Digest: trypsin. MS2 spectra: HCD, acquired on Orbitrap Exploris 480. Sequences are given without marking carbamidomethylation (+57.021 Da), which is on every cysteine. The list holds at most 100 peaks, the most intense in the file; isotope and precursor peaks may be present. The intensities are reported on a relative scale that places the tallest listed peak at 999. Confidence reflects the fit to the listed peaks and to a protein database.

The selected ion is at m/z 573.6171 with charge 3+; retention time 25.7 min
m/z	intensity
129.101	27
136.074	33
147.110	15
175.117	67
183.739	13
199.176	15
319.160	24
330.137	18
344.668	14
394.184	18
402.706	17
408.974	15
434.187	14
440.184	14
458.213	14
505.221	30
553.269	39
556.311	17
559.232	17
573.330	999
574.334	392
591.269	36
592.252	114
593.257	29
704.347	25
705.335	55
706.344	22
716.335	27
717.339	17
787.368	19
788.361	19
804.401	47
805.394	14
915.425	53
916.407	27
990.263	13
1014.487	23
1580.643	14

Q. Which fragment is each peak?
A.
  147.110 y1 +K
  319.160 y3 +GN(deam)
  434.187 y4 +D
  505.221 y5 +A
  592.252 y6 +S
  705.335 y7 +I
  804.401 y8 +V
  402.706 y8++
  440.184 b4
  553.269 b5 +I
  716.335 b6 +Y
  787.368 b7 +A
  394.184 b7++
  915.425 b8 +Q
  458.213 b8++
  1014.487 b9 +V
  129.101 y1-H2O
  136.074 imm Y
  593.257 y6 M+1
  706.344 y7 M+1
  717.339 b6 M+1

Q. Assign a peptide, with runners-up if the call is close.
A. SSQHIYAQVISADGN(deam)K
Match probability: 0.98
Close rivals: none